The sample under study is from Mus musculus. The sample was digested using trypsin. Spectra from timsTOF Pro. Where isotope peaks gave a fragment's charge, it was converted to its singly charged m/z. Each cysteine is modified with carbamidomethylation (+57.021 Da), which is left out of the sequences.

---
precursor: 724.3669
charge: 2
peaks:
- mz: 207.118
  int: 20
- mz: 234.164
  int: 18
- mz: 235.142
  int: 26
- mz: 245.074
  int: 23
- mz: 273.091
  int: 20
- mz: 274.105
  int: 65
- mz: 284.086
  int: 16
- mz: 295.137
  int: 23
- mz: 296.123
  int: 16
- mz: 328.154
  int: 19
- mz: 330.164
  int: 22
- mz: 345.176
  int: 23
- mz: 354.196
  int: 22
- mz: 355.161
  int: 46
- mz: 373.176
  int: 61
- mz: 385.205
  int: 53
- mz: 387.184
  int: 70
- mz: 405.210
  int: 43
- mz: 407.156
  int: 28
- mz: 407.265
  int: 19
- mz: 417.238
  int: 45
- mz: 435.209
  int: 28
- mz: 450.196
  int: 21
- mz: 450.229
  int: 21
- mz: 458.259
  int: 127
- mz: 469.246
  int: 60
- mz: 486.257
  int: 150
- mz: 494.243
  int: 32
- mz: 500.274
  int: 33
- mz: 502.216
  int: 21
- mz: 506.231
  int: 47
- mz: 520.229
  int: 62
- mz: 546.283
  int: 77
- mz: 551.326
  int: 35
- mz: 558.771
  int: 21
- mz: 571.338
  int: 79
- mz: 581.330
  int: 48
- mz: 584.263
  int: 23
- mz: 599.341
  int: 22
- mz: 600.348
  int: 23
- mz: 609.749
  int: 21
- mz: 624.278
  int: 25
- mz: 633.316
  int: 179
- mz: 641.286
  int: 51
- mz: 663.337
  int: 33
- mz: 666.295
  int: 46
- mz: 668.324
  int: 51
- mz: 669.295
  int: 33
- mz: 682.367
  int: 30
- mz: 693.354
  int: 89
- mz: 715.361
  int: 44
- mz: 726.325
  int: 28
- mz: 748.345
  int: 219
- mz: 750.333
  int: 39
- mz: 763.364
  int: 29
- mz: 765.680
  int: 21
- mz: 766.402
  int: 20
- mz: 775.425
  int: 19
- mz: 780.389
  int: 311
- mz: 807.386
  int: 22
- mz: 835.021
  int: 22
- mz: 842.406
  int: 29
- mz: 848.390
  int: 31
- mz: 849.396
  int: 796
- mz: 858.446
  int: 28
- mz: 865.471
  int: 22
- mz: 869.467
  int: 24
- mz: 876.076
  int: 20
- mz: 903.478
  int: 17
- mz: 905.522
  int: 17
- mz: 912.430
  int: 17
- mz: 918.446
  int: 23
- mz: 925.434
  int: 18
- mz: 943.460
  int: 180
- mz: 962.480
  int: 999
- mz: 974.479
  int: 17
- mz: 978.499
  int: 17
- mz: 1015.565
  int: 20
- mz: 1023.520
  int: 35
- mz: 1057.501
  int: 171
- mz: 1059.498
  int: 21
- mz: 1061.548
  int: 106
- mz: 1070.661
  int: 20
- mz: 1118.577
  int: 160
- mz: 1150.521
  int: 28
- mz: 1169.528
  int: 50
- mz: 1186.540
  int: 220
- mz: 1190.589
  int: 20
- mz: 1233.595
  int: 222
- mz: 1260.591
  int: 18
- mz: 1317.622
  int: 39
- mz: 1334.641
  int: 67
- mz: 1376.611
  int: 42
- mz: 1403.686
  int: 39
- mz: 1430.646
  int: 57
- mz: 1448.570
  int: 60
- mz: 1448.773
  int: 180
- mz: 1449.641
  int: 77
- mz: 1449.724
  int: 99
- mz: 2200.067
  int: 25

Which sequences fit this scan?
ITDGVITDLDETR
Estimated confidence: 0.99

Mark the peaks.
y3 405.210 | y4 520.229 | y5 633.316 | y6 748.345 | y7 849.396 | y8 962.480 | y9 1061.548 | y10 1118.577 | y11 1233.595 | y12 1334.641 | b3 330.164 | b4 387.184 | b5 486.257 | b6 599.341 | y12-NH3 1317.622 | b6-H2O 581.330 | b7-H2O 682.367 | a5 458.259 | precursor-H2O^2 715.361 | int(TDG) 274.105 | int(DGVI) 385.205

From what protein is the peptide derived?
Copine-3 (Cpne3, Q8BT60), residues 426 to 438.

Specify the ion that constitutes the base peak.
The identity of the m/z 962.480 peak is y8: the last 8 residues (ITDLDETR), charge 1+.

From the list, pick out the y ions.
y3, y4, y5, y6, y7, y8, y9, y10, y11 and y12.